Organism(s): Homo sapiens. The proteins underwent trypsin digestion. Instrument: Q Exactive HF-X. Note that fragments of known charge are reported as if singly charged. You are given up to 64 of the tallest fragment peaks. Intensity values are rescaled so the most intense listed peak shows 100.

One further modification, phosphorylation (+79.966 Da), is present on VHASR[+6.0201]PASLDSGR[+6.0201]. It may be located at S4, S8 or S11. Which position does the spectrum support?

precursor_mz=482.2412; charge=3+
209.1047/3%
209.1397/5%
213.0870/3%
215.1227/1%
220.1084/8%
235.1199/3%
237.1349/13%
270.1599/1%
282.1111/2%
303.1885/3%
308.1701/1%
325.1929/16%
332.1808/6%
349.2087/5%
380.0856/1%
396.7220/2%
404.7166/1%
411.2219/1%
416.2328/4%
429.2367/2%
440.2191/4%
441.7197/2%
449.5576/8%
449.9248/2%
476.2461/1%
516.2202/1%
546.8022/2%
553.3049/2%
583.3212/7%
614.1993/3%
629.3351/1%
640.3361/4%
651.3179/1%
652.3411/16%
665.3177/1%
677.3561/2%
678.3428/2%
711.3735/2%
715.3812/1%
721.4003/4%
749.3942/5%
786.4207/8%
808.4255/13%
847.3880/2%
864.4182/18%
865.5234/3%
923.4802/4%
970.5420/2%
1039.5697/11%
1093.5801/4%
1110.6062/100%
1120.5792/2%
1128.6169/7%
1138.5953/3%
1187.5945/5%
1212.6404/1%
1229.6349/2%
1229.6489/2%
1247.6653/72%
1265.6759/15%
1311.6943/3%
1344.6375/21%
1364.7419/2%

VHAS[+79.9663]R[+6.0201]PASLDSGR[+6.0201], modified at S4. Modification at S4 explains y6 at 640.3361, y8 at 808.4255 and y9 at 970.5420; modification at S8 does not. The observation of y3 at 325.1929, y4 at 440.2191 and y8 at 808.4255 is consistent with S4 and inconsistent with S11.

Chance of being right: 0.99
Peak labels: 325.1929: y3; 440.2191: y4; 553.3049: y5; 640.3361: y6; 711.3735: y7; 808.4255: y8; 404.7166: y8^2+; 970.5420: y9; 237.1349: b2; 308.1701: b3; 1039.5697: y10-98; 1110.6062: y11-98; 1247.6653: y12-98; 270.1599: b5-98^2+; 209.1397: a2; 209.1047: int HA